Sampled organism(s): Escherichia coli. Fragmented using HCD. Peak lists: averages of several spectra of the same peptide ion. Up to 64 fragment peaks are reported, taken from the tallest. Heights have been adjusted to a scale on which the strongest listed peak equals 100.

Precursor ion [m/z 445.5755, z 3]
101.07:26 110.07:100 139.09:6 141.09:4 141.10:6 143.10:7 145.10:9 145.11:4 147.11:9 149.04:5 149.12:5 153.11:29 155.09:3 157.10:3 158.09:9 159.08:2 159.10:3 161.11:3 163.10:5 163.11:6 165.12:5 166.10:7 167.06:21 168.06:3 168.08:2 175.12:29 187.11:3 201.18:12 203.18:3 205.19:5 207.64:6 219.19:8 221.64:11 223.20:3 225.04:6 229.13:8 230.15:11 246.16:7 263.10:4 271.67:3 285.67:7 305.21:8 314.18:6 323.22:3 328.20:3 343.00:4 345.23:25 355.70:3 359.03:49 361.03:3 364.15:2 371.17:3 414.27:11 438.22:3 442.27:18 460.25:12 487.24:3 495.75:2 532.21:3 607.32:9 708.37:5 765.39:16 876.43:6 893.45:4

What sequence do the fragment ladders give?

With m/z 445.5755 and charge 3+, the precursor has a neutral mass of 1333.705 Da.

y series, read from the C-terminus, starting from water plus a proton (19.018):
y1 175.12: +156.10 = R
y2 246.16: +71.04 = A
y3 345.23: +99.07 = V
y4 460.25: +115.02 = D
y5 607.32: +147.07 = F
y6 708.37: +101.05 = T
y7 765.39: +57.02 = G
y8 893.45: +128.06 = Q
Remainder from the last y ion to MH+: 441.26 = H with the terminal +304.21

Assigned peptide [iTRAQ8plex]-HQGTFDVAR, theoretical mass 1333.705 Da.

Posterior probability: 0.99
Assignments:
imm(H) 110.07
y1 175.12
imm(Q) 101.07
y3 345.23
b1 442.27
y7 765.39
y4 460.25
a1 414.27
b1^2 221.64
y1-17 158.09
y5 607.32
whole tag 305.21
y2-17 229.13
b2^2 285.67
y2 246.16
b3^2 314.18
y8-17 876.43
y6 708.37
internal FD 263.10
y8 893.45
b6-17^2 487.24
y3-17 328.20
b4-18^2 355.70
b6^2 495.75
internal TFD 364.15
internal GT 159.08